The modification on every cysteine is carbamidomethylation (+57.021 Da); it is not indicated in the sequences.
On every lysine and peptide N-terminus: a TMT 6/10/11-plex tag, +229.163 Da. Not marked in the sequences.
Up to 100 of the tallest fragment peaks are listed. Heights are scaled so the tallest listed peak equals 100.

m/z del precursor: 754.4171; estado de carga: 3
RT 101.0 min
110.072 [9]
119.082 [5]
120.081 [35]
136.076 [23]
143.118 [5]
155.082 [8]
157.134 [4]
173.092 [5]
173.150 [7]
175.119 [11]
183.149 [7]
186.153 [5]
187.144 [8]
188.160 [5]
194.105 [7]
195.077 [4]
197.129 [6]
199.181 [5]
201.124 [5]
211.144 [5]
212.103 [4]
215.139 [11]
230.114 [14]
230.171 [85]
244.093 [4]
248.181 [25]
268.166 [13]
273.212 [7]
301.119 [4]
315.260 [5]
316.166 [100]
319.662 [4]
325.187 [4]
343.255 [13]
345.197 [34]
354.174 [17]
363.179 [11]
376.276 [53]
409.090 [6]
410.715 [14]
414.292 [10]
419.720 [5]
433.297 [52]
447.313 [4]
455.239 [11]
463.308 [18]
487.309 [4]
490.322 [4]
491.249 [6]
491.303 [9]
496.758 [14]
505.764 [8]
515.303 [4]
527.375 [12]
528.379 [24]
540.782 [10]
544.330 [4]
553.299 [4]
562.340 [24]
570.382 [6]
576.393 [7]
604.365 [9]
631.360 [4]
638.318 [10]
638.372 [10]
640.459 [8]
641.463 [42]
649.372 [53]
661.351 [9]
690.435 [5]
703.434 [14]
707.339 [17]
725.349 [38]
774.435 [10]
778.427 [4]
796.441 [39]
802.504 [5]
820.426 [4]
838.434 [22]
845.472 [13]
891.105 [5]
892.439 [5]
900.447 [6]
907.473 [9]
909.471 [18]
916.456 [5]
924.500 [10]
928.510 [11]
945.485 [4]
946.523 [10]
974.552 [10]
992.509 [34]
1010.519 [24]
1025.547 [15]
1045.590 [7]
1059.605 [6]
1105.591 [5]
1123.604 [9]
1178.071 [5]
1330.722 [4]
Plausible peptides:
1. M[Oxidation]NFSIATLLTQFSEGK: almost certain, 99%
Modified residues: oxidation on M1
Formula: C96[13C]8H167N21[15N]2O30S
Theoretical neutral mass: 2260.2179 Da
Precursor mass error: +5.1 ppm
Explained intensity: 47%
Backbone bonds with an ion: 14 of 15
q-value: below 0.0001
Neutral mass: 2260.229 Da
Matched peaks:
- 120.081: imm. F
- 230.171: intact tag
- 325.187: y4²⁺
- 376.276: y1
- 433.297: y2
- 491.249: b2
- 544.330: y3-H2O
- 562.340: y3
- 631.360: y4-H2O
- 638.318: b3
- 649.372: y4
- 661.351: b4-CH4SO
- 707.339: b4-H2O
- 725.349: b4
- 774.435: b5-CH4SO
- 778.427: y5-H2O
- 796.441: y5
- 820.426: b5-H2O
- 838.434: b5
- 845.472: b6-CH4SO
- 892.439: b6-NH3
- 907.473: y6-NH3
- 909.471: b6
- 924.500: y6
- 946.523: b7-CH4SO
- 992.509: b7-H2O
- 1010.519: b7
- 1025.547: y7
- 1059.605: b8-CH4SO
- 1105.591: b8-H2O
- 1123.604: b8

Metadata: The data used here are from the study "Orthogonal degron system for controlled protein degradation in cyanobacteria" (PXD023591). Taxon: Synechococcus elongatus PCC 7942 = FACHB-805. Sample details: strain: PCC 7942; method: TMT labelling, nanoLC-MS/MS Q Exactive HF-X, HCD DDA; mixed conditions: uninduced, 2 h induced, 4 h induced degron system (3 replicates each). Digestion of the proteins employed trypsin.